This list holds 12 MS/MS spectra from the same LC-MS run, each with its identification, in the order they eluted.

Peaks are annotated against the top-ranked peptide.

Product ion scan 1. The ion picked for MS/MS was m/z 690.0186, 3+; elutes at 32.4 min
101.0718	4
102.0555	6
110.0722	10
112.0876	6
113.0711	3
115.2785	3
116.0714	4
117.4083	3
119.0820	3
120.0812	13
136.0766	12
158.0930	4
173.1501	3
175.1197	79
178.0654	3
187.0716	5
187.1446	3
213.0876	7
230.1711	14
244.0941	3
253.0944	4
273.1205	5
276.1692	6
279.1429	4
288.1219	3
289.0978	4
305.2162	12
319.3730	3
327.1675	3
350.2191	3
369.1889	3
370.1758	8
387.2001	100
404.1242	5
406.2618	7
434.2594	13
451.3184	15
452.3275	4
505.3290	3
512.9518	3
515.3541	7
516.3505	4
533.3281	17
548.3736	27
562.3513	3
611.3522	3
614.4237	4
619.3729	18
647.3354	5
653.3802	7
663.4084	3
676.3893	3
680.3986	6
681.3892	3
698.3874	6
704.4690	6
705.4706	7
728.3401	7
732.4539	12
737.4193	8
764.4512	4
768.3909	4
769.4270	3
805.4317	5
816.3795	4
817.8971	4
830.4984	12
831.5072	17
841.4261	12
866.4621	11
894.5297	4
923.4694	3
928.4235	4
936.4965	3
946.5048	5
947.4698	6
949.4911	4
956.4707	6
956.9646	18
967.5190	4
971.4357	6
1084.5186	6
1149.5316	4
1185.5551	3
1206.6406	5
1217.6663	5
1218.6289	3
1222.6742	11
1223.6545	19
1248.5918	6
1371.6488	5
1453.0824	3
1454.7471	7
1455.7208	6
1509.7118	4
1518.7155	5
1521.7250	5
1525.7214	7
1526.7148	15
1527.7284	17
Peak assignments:
175.12: y1 +R
387.20: y3 +PD
817.90: y14 2+
434.26: b1 +(+304.21)-E
533.33: b2 +V
680.40: b3 +F
737.42: b4 +G
866.46: b5 +E
967.52: b6 +T
841.43: b12 2+
947.47: b14 2+ +PD
158.09: y1-NH3
273.12: y2-NH3
369.19: y3-H2O
370.18: y3-NH3
728.34: y6-NH3
1185.56: y10-NH3
406.26: a1
505.33: a2
288.12: internal-GET
102.06: imm. E
112.09: imm. R-NH3
120.08: imm. F
305.22: cleaved tag
Best match: (+304.21)-EVFGETLNESRDPDR - firm
Backbone bonds with an ion: 8 of 14; Organism: Mus musculus

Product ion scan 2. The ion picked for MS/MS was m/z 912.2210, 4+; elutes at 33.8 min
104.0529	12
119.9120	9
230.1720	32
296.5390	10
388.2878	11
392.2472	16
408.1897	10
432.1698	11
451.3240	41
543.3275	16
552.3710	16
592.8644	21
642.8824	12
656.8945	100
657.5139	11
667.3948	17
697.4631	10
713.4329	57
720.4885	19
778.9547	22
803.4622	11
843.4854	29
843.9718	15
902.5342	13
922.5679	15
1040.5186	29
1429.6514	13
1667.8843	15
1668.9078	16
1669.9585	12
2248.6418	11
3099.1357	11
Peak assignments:
451.32: y1 +K(+304.21)
552.37: y2 +T
667.39: y3 +D
1040.52: y6 +EDE
543.33: b5 2+
592.86: b6 2+ +V
656.89: b7 2+ +Q
713.43: b8 2+ +L
778.95: b9 2+ +M
843.49: b10 2+ +E
1668.91: b10-NH3
104.05: imm. M
Best match: (+304.21)-K(+304.21)SSSSVQLMESSESTNTTIEDEDTK(+304.21) - good
Backbone bonds with an ion: 10 of 24; Organism: Mus musculus

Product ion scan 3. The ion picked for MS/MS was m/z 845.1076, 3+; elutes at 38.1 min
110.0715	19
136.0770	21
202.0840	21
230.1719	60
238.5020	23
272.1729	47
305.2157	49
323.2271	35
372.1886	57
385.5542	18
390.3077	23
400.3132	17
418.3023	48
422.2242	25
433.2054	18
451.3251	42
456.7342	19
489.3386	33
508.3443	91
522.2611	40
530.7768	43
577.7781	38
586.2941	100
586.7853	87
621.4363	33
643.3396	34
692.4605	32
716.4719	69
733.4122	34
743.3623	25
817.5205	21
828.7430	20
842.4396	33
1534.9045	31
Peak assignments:
451.33: y1 +K(+304.21)
508.34: y2 +G
621.44: y3 +I
692.46: y4 +A
743.36: b4
372.19: b4 2+
842.44: b5 +V
522.26: b7 2+ +SN
586.29: b8 2+ +Q
577.78: b8-NH3 2+
202.08: internal-SN
110.07: imm. H
136.08: imm. Y
305.22: cleaved tag
Best match: (+304.21)-DHADVSNQLYAC(+57.02)YAIGK(+304.21) - firm
Backbone bonds with an ion: 8 of 16; Organism: Mus musculus

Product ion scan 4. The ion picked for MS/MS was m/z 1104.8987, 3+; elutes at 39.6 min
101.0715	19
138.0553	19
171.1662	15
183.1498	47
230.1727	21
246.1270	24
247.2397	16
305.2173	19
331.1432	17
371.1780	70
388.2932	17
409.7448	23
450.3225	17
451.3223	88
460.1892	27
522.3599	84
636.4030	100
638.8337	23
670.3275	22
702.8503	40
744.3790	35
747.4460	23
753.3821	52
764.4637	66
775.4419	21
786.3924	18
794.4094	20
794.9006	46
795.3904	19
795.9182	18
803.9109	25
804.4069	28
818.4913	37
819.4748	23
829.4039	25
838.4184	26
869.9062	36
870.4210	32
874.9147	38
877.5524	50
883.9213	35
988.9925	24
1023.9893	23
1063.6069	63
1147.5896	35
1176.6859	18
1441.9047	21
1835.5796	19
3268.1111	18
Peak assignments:
451.32: y1 +K(+304.21)
522.36: y2 +A
636.40: y3 +N
764.46: y4 +Q
877.55: y5 +I
1063.61: y7 +GE
1176.69: y8 +L
409.74: b4 2+
1147.59: b7 +AEE
702.85: b9 2+ +QE
753.38: b10 2+ +T
803.91: b11 2+ +T
883.92: b12 2+ +C(+57.02)
988.99: b14 2+ +PI
747.45: y4-NH3
744.38: b10-H2O 2+
794.90: b11-H2O 2+
795.39: b11-NH3 2+
874.91: b12-H2O 2+
331.14: internal-C(+57.02)LG
371.18: internal-C(+57.02)PI
460.19: internal-TTC(+57.02)P
670.33: internal-PIC(+57.02)LGE
101.07: imm. Q
305.22: cleaved tag
804.41: b11 2+ M+1
Best match: (+304.21)-LREDAEEQETTC(+57.02)PIC(+57.02)LGEIQNAK(+304.21) - firm
Backbone bonds with an ion: 14 of 22; Organism: Mus musculus

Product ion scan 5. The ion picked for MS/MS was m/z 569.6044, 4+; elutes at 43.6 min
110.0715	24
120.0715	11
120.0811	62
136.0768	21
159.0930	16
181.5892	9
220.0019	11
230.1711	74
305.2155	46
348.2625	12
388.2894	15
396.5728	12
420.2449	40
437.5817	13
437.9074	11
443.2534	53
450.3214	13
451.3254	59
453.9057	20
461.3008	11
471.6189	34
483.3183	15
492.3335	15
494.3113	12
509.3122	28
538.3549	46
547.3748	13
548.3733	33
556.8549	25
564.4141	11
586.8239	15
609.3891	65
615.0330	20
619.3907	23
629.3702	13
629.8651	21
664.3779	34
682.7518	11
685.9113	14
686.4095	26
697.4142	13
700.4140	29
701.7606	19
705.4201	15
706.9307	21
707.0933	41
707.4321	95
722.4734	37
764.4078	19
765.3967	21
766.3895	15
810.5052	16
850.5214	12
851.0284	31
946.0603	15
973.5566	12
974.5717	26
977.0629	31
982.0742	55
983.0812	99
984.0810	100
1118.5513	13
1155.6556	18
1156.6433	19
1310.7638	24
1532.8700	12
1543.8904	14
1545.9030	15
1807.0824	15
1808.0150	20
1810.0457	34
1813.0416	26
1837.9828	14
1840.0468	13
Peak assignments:
451.33: y1 +K(+304.21)
564.41: y2 +L
722.47: y4 +SA
1310.76: y9
483.32: b3 2+ +(+304.21)-LDK(+304.21)
556.85: b4 2+ +F
547.37: y2-NH3
1807.08: b11-H2O
1808.02: b11-NH3
120.08: imm. F
305.22: cleaved tag
Best match: (+304.21)-LDK(+304.21)FNEVVSALK(+304.21) - good
Backbone bonds with an ion: 5 of 11; Organism: Mus musculus

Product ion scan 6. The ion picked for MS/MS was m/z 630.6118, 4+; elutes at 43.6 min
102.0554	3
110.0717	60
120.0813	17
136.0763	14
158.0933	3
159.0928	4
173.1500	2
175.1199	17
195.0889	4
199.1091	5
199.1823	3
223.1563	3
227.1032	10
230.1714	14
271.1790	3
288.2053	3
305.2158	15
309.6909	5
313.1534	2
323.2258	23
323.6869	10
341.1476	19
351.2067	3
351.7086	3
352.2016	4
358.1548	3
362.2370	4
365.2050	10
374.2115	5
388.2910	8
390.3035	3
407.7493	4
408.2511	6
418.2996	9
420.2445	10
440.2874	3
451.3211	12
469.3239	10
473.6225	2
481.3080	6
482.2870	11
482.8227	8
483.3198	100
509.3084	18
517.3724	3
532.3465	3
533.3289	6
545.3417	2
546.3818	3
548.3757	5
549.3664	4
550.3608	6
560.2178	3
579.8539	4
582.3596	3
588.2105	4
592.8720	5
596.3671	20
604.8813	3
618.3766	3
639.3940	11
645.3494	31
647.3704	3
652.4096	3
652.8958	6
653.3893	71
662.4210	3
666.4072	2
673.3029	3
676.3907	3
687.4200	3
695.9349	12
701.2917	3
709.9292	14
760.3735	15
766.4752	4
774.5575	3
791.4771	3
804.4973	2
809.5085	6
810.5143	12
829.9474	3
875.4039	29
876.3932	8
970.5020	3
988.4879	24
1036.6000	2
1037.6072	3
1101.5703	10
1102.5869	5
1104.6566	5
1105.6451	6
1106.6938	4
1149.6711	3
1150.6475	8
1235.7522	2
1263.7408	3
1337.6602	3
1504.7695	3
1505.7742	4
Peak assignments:
175.12: y1 +R
288.21: y2 +I
482.29: y4 +GH
645.35: y5 +Y
760.37: y6 +D
875.40: y7 +D
988.49: y8 +L
1101.57: y9 +L
420.24: b1 +(+304.21)-D
533.33: b2 +L
483.32: b3 2+ +K(+304.21)
596.37: b5 2+ +PE
653.39: b6 2+ +N
709.93: b7 2+ +I
766.48: b8 2+ +L
158.09: y1-NH3
271.18: y2-NH3
195.09: internal-GH
199.11: internal-PE-CO
227.10: internal-PE
341.15: internal-PEN
358.15: internal-YGH
102.06: imm. E
110.07: imm. H
136.08: imm. Y
305.22: cleaved tag
Best match: (+304.21)-DLK(+304.21)PENILLDDYGHIR - firm
Backbone bonds with an ion: 13 of 15; Organism: Mus musculus

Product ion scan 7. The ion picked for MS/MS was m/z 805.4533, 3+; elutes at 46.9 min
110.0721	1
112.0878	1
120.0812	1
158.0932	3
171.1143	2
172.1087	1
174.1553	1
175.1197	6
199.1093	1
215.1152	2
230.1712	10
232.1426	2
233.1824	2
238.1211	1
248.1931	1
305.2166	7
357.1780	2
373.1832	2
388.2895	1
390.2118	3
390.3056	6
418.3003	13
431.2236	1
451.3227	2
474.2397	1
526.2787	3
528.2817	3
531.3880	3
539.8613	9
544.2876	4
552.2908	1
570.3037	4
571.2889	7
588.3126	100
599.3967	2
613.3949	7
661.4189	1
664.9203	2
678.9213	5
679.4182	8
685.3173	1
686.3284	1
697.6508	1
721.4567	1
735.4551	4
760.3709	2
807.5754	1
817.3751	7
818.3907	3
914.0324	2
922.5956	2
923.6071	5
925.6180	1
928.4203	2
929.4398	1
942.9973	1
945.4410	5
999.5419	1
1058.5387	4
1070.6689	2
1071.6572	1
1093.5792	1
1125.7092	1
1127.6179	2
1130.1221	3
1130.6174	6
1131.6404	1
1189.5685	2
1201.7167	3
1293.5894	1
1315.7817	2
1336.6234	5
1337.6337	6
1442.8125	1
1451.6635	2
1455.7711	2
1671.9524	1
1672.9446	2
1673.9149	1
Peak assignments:
175.12: y1 +R
232.14: y2 +G
390.21: y4 +GT
588.31: y6 +PT
760.37: y8 +GD
817.38: y9 +G
945.44: y10 +Q
1058.54: y11 +I
1189.57: y12 +M
1336.62: y13 +F
1451.66: y14 +D
418.30: b1 +(+304.21)-I
531.39: b2 +I
539.86: b4 2+ +K(+304.21)D
613.39: b5 2+ +F
678.92: b6 2+ +M
735.46: b7 2+ +I
914.03: b11 2+
158.09: y1-NH3
215.12: y2-NH3
373.18: y4-NH3
474.24: y5-NH3
570.30: y6-H2O
571.29: y6-NH3
685.32: y7-H2O
928.42: y10-NH3
390.31: a1
171.11: internal-PT-CO
199.11: internal-PT
357.18: internal-PTGT
661.42: internal-IK(+304.21)D
112.09: imm. R-NH3
120.08: imm. F
305.22: cleaved tag
679.42: b6 2+ M+1
1337.63: y13 M+1
Best match: (+304.21)-IIK(+304.21)DFMIQGGDPTGTGR - firm
Backbone bonds with an ion: 13 of 16; Organism: Mus musculus

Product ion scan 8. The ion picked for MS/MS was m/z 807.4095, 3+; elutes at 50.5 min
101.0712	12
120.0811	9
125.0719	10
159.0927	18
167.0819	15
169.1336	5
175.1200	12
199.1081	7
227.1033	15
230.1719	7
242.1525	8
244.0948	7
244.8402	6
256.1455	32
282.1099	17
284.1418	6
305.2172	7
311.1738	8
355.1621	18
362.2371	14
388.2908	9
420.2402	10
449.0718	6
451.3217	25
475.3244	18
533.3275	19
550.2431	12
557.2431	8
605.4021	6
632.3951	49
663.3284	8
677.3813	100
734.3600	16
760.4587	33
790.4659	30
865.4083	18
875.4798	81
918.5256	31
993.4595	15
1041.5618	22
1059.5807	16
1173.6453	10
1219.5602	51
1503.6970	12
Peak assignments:
175.12: y1 +R
550.24: y5
663.33: y6 +I
734.36: y7 +A
865.41: y8 +M
993.46: y9 +Q
1219.56: y11 +PE
362.24: b1 +(+304.21)-G
475.32: b2 +L
677.38: b4 +SD
790.47: b5 +L
918.53: b6 +Q
199.11: internal-PE-CO
227.10: internal-PE
242.15: internal-LQ
256.15: internal-PW-CO
284.14: internal-PW
355.16: internal-PEQ
557.24: internal-PEQMA
101.07: imm. Q
159.09: imm. W
305.22: cleaved tag
Best match: (+304.21)-GLSDLQPWPEQMAIAC(+57.02)GSR - firm
Backbone bonds with an ion: 12 of 18; Organism: Mus musculus

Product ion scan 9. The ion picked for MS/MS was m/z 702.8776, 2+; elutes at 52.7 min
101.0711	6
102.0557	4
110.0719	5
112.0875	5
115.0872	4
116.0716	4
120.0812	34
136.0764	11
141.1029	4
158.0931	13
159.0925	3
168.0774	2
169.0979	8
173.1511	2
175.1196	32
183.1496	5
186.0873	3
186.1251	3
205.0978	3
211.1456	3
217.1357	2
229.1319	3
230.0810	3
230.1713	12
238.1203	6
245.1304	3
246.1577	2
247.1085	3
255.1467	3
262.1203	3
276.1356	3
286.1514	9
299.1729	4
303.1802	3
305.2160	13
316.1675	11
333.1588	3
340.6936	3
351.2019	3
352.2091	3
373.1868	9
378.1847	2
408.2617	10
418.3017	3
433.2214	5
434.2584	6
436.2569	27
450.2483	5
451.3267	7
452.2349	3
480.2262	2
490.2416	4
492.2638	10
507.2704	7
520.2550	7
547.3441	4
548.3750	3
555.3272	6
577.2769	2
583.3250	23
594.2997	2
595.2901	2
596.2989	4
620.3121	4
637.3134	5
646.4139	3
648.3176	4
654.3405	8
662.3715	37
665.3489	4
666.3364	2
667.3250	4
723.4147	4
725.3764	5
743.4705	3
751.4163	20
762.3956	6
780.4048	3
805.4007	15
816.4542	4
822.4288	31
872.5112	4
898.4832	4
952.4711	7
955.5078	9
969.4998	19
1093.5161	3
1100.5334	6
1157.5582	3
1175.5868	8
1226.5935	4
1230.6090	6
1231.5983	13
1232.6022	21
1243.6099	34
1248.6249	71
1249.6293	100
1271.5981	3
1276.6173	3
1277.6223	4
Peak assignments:
175.12: y1 +R
246.16: y2 +A
303.18: y3 +G
450.25: y4 +F
507.27: y5 +G
654.34: y6 +F
725.38: y7 +A
822.43: y8 +P
969.50: y9 +F
436.26: b1 +(+304.21)-M
583.33: b2 +F
751.42: b4 +PA
898.48: b5 +F
955.51: b6 +G
158.09: y1-NH3
229.13: y2-NH3
286.15: y3-NH3
433.22: y4-NH3
490.24: y5-NH3
637.31: y6-NH3
805.40: y8-NH3
952.47: y9-NH3
662.37: b3-H2O
408.26: a1
555.33: a2
262.12: internal-GFG
276.14: internal-AFG
316.17: internal-FPA
333.16: internal-GFGA
373.19: internal-PAFG
520.26: internal-PAFGF
577.28: internal-PAFGFG
112.09: imm. R-NH3
120.08: imm. F
305.22: cleaved tag
Best match: (+304.21)-MFPAFGFGAR - firm
Backbone bonds with an ion: 9 of 9; Organism: Mus musculus

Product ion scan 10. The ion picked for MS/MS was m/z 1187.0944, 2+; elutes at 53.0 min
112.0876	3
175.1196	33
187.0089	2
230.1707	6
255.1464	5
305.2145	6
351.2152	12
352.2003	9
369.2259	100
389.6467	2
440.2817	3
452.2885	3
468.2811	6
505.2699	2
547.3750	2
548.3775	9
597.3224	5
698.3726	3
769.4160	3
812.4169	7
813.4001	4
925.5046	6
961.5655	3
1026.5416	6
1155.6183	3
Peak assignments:
175.12: y1 +R
369.23: y3 +PP
468.28: b1 +(+304.21)-Y
597.32: b2 +E
698.37: b3 +T
812.42: b4 +N
925.50: b5 +L
1026.54: b6 +T
255.15: y2-NH3
351.22: y3-H2O
352.20: y3-NH3
1155.62: b7-H2O
440.28: a1
112.09: imm. R-NH3
305.21: cleaved tag
Best match: (+304.21)-YETNLTFVGC(+57.02)VGMLDPPR - good
Backbone bonds with an ion: 8 of 17; Organism: Mus musculus

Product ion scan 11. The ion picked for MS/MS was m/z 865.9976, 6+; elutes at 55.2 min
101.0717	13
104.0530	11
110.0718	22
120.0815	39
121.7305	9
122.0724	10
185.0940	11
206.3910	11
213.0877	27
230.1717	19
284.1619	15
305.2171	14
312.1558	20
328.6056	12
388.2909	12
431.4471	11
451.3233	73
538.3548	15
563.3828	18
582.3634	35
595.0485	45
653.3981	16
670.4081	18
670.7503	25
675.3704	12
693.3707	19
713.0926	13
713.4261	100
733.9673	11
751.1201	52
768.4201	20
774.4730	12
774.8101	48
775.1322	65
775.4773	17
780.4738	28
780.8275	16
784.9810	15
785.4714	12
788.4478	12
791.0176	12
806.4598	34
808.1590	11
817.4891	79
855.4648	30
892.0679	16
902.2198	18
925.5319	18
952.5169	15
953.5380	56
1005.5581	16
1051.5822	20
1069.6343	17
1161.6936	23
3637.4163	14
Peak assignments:
451.32: y1 +K(+304.21)
582.36: y2 +M
653.40: y3 +A
768.42: y4 +D
855.46: y5 +S
791.02: b6 2+
892.07: b8 2+ +TT
595.05: b8 3+
670.41: b10 3+ +PE
1069.63: b11 2+ +E
713.43: b11 3+
751.12: b12 3+ +I
1161.69: b13 2+ +A
774.81: b13 3+
817.49: b14 3+ +Q
1005.56: y13-H2O 2+
101.07: imm. Q
104.05: imm. M
305.22: cleaved tag
Best match: (+304.21)-K(+304.21)QSK(+304.21)PVTTPEEIAQVATISANGDK(+304.21)DIGNIISDAMK(+304.21) - good
Backbone bonds with an ion: 12 of 34; Organism: Mus musculus

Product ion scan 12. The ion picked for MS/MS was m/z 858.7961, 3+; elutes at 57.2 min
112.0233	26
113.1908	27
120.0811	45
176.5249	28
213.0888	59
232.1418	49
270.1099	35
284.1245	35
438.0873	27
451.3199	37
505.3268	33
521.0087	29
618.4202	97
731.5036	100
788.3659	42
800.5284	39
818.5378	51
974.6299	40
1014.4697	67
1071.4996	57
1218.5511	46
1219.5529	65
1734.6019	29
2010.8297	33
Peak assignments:
232.14: y2 +GR
788.37: y7
1014.47: y9 +PE
1071.50: y10 +G
1218.55: y11 +F
505.33: b2 +(+304.21)-TV
618.42: b3 +L
731.50: b4 +L
818.54: b5 +S
974.63: b7 +VG
800.53: b5-H2O
213.09: internal-PD
270.11: internal-GPD
284.12: internal-PDA
120.08: imm. F
1219.55: y11 M+1
Best match: (+304.21)-TVLLSVGPDAVFGPEGSPWEGR - good
Backbone bonds with an ion: 10 of 21; Organism: Mus musculus

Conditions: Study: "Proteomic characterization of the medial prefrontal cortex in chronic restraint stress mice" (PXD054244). This one is from Mus musculus. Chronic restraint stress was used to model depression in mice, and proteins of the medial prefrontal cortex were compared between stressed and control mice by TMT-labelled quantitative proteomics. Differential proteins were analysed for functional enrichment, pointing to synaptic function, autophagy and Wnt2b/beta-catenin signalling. Sample details: material: medial prefrontal cortex. Proteins were proteolysed with trypsin. Spectrometer: Orbitrap Fusion Lumos.